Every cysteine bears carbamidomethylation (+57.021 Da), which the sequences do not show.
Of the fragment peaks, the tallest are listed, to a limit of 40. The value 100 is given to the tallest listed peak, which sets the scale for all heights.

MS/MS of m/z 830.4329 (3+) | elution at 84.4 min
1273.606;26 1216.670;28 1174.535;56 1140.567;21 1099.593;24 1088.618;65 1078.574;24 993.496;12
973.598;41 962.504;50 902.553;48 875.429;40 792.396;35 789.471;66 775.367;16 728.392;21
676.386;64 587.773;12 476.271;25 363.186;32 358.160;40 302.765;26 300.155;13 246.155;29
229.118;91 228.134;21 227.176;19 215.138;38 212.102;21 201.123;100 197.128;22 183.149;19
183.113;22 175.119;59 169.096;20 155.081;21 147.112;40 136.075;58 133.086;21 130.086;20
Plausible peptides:
* VEELTRM[Oxidation]PSDVQDALITVLSEK - almost certain, 99%
Molecular formula: C106H181N27O39S
Monoisotopic mass: 2488.2731 Da
Error: +1.5 ppm
Residues whose order the peaks leave open: V1-E2, L4-R6, P8-D10, T17-V18, S20-E21
Marked peaks: 130.086 = y1-NH3; 147.112 = y1; 197.128 = internal LT-H2O; 201.123 = a2; 215.138 = internal LT; 227.176 = internal LI; 228.134 = internal VQ; 229.118 = b2; 300.155 = internal DAL; 358.160 = b3; 363.186 = y3; 476.271 = y4; 587.773 = b10 2+; 676.386 = y6; 728.392 = b6; 789.471 = y7; 875.429 = b7; 902.553 = y8; 973.598 = y9; 1088.618 = y10; 1174.535 = b10; 1216.670 = y11; 1273.606 = b11

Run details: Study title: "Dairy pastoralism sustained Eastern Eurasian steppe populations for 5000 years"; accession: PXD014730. Ancient dental calculus from individuals at archaeological sites in the Eastern Eurasian steppe was analysed by shotgun proteomics to detect dietary milk proteins. The aim was to date the onset of ruminant and horse dairying across about 5000 years. Sample conditions: organism: Homo sapiens (ancient); material: dental calculus; extract: demineralized, SP3 protein extraction. Digest: trypsin. The mass spectrometer was Q Exactive.